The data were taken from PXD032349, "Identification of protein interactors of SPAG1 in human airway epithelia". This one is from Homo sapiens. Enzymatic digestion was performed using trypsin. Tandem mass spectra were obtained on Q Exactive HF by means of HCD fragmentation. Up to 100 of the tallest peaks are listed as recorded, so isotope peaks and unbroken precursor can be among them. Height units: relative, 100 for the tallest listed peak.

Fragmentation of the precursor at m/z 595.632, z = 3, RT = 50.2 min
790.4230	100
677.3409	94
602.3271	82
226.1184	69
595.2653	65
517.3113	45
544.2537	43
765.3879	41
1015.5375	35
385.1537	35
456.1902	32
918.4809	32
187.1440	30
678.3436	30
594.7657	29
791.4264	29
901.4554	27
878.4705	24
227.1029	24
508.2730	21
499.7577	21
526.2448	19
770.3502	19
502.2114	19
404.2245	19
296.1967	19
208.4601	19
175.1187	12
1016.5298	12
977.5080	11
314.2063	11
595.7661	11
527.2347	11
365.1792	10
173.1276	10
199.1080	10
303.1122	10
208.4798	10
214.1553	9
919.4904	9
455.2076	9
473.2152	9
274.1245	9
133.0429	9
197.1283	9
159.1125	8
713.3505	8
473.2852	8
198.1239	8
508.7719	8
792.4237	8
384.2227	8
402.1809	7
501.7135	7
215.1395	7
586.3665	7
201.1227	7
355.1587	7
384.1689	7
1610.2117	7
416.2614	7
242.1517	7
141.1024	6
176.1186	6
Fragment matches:
y6+	790.4230
y5+	677.3409
internal-PQ	226.1184
y4+	517.3113
b5+	544.2537
y8+	1015.5375
b3-NH3+	385.1537
b4-NH3+	456.1902
y7+	918.4809
y5+ M+1	678.3436
y6+ M+1	791.4264
y7-NH3+	901.4554
internal-PE	227.1029
y8++	508.2730
y8-NH3++	499.7577
b5-H2O+	526.2448
b7+	770.3502
y3+	404.2245
y1+	175.1187
b5-NH3+	527.2347
internal-PE-CO	199.1080
internal-C(+57.02)AA	303.1122
a2+	214.1553
y7+ M+1	919.4904
b4-H2O+	455.2076
b4+	473.2152
internal-LC(+57.02)	274.1245
immonium C(cam)	133.0429
internal-PQ-CO	198.1239
y8++ M+1	508.7719
y6+ M+2	792.4237
b3+	402.1809
internal-EPQ	355.1587
b3-H2O+	384.1689
b2+	242.1517
Best candidate: QLC(+57.02)AAPEPQLC(+57.02)LQTR
How sure: 0.99
Modified residues: carbamidomethylation on C3 and carbamidomethylation on C11 | Calculated mass: 1783.8709 Da | Matched intensity: 63% | Cleavages seen: 11 of 14 | Protein match: PIH1 domain-containing protein 2 (PIH1D2, Q8WWB5) | Residues: 43-57 | Species: Homo sapiens